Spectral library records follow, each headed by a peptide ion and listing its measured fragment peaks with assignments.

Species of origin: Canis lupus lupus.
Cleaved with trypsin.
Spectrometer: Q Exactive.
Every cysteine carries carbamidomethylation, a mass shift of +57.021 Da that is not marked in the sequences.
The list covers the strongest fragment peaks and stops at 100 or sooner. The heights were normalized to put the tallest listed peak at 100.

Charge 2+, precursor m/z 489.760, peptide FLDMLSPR
70.065 26 immonium P / 72.081 24
72.918 2 / 74.060 5
76.841 2 / 78.930 3
84.045 13 / 84.081 20
86.097 100 immonium L/I / 87.055 4
88.039 3 immonium D / 97.345 2
97.351 6 / 101.071 4
102.055 6 / 104.053 6 immonium M
110.071 10 / 112.112 37
120.081 59 immonium F / 128.070 10
129.066 3 / 129.102 24
130.086 13 / 136.075 16
141.101 3 / 143.117 8
146.096 3 / 147.112 27
167.055 3 / 169.133 4
171.111 8 / 173.128 3
175.119 12 y1 / 185.091 3
195.147 3 / 197.128 5
199.179 4 / 201.123 5
203.117 9 / 204.135 2
213.158 3 / 223.142 11
229.117 5 / 230.149 3
231.114 3 / 233.142 3
233.164 33 a2 / 235.107 3
237.122 3 / 241.154 85
244.092 8 / 246.155 3
246.179 4 / 255.144 3 y2-NH3
256.794 2 / 261.121 3
261.158 8 b2 / 269.148 10
300.153 3 / 310.174 13
311.171 3 / 326.169 7
342.176 5 y3-NH3 / 359.199 5 y3
376.185 6 b3 / 383.191 5
401.201 6 / 411.224 13
418.991 7 / 419.994 9
425.241 8 / 445.477 2
471.256 12 / 472.285 7 y4
499.294 3 / 515.326 2
540.265 9 / 546.252 4
567.130 3 / 573.292 3
603.328 17 y5 / 634.314 4
641.422 3 / 641.662 9
651.334 3 / 653.346 3
672.365 3 / 692.351 4
695.368 3 / 710.369 52
718.353 41 y6 / 736.385 5
751.386 3 / 831.432 8 y7
Confidence: 99%

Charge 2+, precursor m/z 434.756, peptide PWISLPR
65.042 4 / 67.305 6
67.309 1 / 69.070 1
70.065 100 immonium P / 72.081 4
74.060 2 / 84.045 2
84.081 3 / 85.717 3
86.097 22 immonium L/I / 97.351 3
98.984 7 / 102.055 1
112.087 2 immonium R-NH3 / 112.112 1
115.086 1 / 120.080 6
125.061 1 / 125.071 33
129.102 4 / 130.065 1
130.086 1 / 136.075 2
147.112 3 / 155.081 2
158.092 2 y1-NH3 / 159.091 11 immonium W
170.059 3 / 173.128 1 int(IS-CO)
175.118 7 y1 / 183.148 1
187.085 2 / 199.143 1
201.123 1 int(IS) / 210.950 2
217.134 3 / 230.149 1
233.165 1 / 248.160 1
255.144 17 y2-NH3 / 256.104 1
256.143 40 a2 / 272.172 10 y2
284.138 37 b2 / 284.170 1
349.230 1 / 368.229 2 y3-NH3
377.716 4 y6-NH3^2+ / 385.255 3 y3
387.199 1 int(WIS) / 397.225 1 b3
416.160 1 / 454.279 1 y4-H2O
472.216 1 / 472.286 38 y4
567.362 2 y5-H2O / 568.345 1 y5-NH3
585.369 76 y5 / 623.341 1
641.617 3 / 754.430 1
771.447 47 y6
Confidence: 90%

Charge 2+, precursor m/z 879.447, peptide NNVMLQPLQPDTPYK
129.102 10 y1-H2O / 147.112 10 y1
160.878 3 / 175.118 3
184.071 5 / 185.091 4 int(PD-CO)
186.123 4 int(NV-CO) / 187.106 10
195.039 3 / 199.180 8
201.097 3 a2 / 201.122 3
212.065 10 b2-NH3 / 213.086 4 int(PD)
214.117 5 int(NV) / 215.101 14
224.138 3 / 226.083 3
226.120 3 int(QP) / 227.175 7
229.092 74 b2 / 230.114 4
242.149 6 int(LQ) / 245.131 4 int(ML)
260.196 4 / 283.139 3
300.166 8 a3 / 310.146 3 b3-H2O
311.134 12 b3-NH3 / 314.133 3 int(PDT)
328.120 4 / 328.158 84 b3
339.200 14 int(LQP) / 345.157 3 int(NVM)
355.232 6 / 366.176 6
371.192 3 / 373.192 3 int(MLQ)
389.213 4 / 397.206 4
407.227 17 y3 / 415.217 5
431.203 3 a4 / 442.174 8 b4-NH3
459.200 23 b4 / 466.229 5
484.239 6 / 504.238 5
508.274 19 y4 / 527.260 3
551.279 2 int(PLQPD) / 552.276 3
555.254 6 b5-NH3 / 557.329 6
562.261 3 / 572.280 12 b5
574.250 3 int(PDTPY) / 597.319 4
641.690 5 / 651.801 6
652.325 9 int(PLQPDT) / 683.320 5 b6-NH3
700.341 4 b6 / 702.342 5 y6-H2O
711.380 3 / 715.388 4
720.353 73 y6 / 771.931 6
796.402 3 / 814.412 21
830.398 3 y7-H2O / 831.388 11 y7-NH3
848.406 5 y7 / 849.364 5
914.397 3 / 942.500 13
945.934 3 / 961.495 5 y8
1035.443 6 / 1040.541 5 y9-H2O
1041.566 10 / 1058.548 100 y9
1123.540 3 / 1142.619 17
1168.595 8 y10-H2O / 1169.579 26 y10-NH3
1186.605 14 y10 / 1205.546 4
1238.052 4 / 1255.710 3
1299.691 22 y11 / 1302.589 23
1342.738 5 / 1403.632 7
1429.768 8 / 1430.739 32 y12
1440.720 3 / 1514.662 3
1529.795 5 y13 / 1542.859 3
Confidence: 99%